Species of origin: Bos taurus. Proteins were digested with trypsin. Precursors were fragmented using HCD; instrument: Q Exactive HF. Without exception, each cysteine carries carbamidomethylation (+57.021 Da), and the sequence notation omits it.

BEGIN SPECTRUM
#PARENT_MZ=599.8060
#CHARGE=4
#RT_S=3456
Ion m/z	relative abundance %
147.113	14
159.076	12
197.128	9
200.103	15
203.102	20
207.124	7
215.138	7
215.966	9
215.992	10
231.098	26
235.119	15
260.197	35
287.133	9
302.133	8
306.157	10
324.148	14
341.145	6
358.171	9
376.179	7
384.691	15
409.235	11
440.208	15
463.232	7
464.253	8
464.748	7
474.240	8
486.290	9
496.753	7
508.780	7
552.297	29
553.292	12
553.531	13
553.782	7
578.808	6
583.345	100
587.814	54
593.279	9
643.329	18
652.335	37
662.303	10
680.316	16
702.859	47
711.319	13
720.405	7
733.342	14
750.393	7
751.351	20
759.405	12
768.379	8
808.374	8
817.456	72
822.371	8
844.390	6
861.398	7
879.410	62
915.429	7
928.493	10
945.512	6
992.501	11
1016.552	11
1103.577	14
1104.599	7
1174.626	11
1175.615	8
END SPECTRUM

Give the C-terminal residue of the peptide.
Lysine (K)

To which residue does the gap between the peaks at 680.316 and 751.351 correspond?
Gap of 71.035 observed, consistent with residue mass 71.037 for alanine (A).

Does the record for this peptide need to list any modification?
No, none.

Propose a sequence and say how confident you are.
APHWTSAQLTEASAQPHPPEIK
Assignment confidence: high

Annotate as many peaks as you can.
y1 (147.113), int SA (159.076), int LT-H2O (197.128), int AQ (200.103), int TE-CO (203.102), int PH-CO (207.124), int LT (215.138), int TE (231.098), int PH (235.119), y2 (260.197), int SAQ (287.133), int TEA (302.133), b3 (306.157), int HW (324.148), int ASAQ (358.171), b7^2 (376.179), y7^2 (409.235), b8^2 (440.208), y8-H2O^2 (464.253), y8-NH3^2 (464.748), y4 (486.290), b9^2 (496.753), y9^2 (508.780), y10^2 (552.297), y11-H2O^2 (578.808), y5 (583.345), y11^2 (587.814), b5 (593.279), y12-H2O^2 (643.329), y12^2 (652.335), b6-H2O (662.303), b6 (680.316), y13^2 (702.859), y6 (720.405), b7-H2O (733.342), y14-H2O^2 (750.393), b7 (751.351), y14^2 (759.405), y7 (817.456), b8-H2O (861.398), b8 (879.410), y8-NH3 (928.493), y8 (945.512), b9 (992.501), y9 (1016.552), y10 (1103.577), y11 (1174.626)

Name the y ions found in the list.
y1, y2, y4, y5, y6, y7, y8, y9, y10, y11, y12, y13 and y14.

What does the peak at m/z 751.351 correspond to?
The ion b7 gives the peak at m/z 751.351; it corresponds to the first 7 residues (APHWTSA), charge 1+.